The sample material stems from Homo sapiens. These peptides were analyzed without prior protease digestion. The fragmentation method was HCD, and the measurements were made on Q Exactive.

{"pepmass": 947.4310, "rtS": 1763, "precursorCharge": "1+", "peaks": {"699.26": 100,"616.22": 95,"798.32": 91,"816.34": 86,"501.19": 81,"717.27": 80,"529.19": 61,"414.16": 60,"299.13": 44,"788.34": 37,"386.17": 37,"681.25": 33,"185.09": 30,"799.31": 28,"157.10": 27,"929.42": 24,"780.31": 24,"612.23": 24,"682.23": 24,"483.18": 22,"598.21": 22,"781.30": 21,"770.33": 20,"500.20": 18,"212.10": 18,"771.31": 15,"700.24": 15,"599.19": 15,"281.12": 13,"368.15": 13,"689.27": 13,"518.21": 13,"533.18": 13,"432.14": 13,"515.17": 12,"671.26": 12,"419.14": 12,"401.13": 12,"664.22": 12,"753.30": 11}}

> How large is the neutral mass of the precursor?
Result 946.424 Da; calc: (m/z − 1.00728) × 1.

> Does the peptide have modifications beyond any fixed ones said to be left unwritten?
No, none to report.

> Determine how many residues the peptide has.
It contains 9 residues.

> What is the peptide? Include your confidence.
SPNSDDTVL (99%)

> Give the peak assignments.
157.10 a2
185.09 b2
212.10 PN internal
299.13 b3
368.15 b4-H2O
386.17 b4
414.16 PNSD internal
419.14 SDDT internal
432.14 NSDD internal
483.18 b5-H2O
501.19 b5
529.19 PNSDD internal
598.21 b6-H2O
599.19 b6-NH3
616.22 b6
689.27 a7
699.26 b7-H2O
700.24 b7-NH3
717.27 b7
788.34 a8
798.32 b8-H2O
799.31 b8-NH3
816.34 b8
929.42 precursor-H2O

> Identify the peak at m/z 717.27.
The peak at m/z 717.27 is assigned to b7, which represents the first 7 residues (SPNSDDT), charge 1+.

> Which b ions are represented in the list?
b2, b3, b4, b5, b6, b7 and b8.

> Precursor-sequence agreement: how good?
Theoretical m/z = 947.4316, thus error = -0.7 ppm.

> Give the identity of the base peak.
m/z 699.26 is assigned as b7-H2O, that is, the first 7 residues (SPNSDDT), charge 1+ after loss of water.